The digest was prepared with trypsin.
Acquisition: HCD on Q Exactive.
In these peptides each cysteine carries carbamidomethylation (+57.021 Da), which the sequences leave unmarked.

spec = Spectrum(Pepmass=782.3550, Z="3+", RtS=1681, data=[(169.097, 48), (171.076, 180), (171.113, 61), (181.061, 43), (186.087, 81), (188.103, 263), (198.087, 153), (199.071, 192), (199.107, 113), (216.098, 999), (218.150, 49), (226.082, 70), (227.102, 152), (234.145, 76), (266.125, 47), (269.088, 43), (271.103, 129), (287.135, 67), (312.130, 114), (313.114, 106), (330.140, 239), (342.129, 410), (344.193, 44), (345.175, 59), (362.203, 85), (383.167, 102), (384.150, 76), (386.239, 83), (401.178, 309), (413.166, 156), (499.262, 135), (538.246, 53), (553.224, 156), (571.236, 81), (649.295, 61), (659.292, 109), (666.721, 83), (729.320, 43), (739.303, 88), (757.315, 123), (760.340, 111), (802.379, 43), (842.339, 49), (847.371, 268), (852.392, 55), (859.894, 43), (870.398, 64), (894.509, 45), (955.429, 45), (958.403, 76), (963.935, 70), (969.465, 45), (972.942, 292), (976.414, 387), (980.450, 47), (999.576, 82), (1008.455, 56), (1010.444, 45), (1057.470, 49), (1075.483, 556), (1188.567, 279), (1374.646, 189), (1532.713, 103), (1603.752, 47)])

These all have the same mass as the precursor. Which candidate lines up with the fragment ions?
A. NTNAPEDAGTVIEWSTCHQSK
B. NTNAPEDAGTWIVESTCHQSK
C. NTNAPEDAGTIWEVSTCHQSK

Choice B (NTNAPEDAGTWIVESTCHQSK). Matched b and y ions stand at 16 for A, 20 for B and 18 for C.

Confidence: 99%
Explained peaks: 169.097 = internal AP; 186.087 = internal NA; 188.103 = a2; 198.087 = b2-H2O; 199.071 = b2-NH3; 199.107 = internal PE-CO; 216.098 = b2; 227.102 = internal PE; 234.145 = y2; 266.125 = internal HQ; 287.135 = internal TNA; 312.130 = b3-H2O; 313.114 = b3-NH3; 330.140 = b3; 342.129 = internal PED; 344.193 = y3-H2O; 345.175 = y3-NH3; 362.203 = y3; 383.167 = b4-H2O; 384.150 = b4-NH3; 401.178 = b4; 413.166 = internal APED; 499.262 = y4; 538.246 = y9++; 571.236 = internal PEDAGT; 659.292 = y5; 760.340 = y6; 802.379 = y14++; 847.371 = y7; 859.894 = y15++; 958.403 = y8-H2O; 963.935 = y17-H2O++; 972.942 = y17++; 976.414 = y8; 1008.455 = y18++; 1057.470 = y9-H2O; 1075.483 = y9; 1188.567 = y10; 1374.646 = y11; 1532.713 = y13; 1603.752 = y14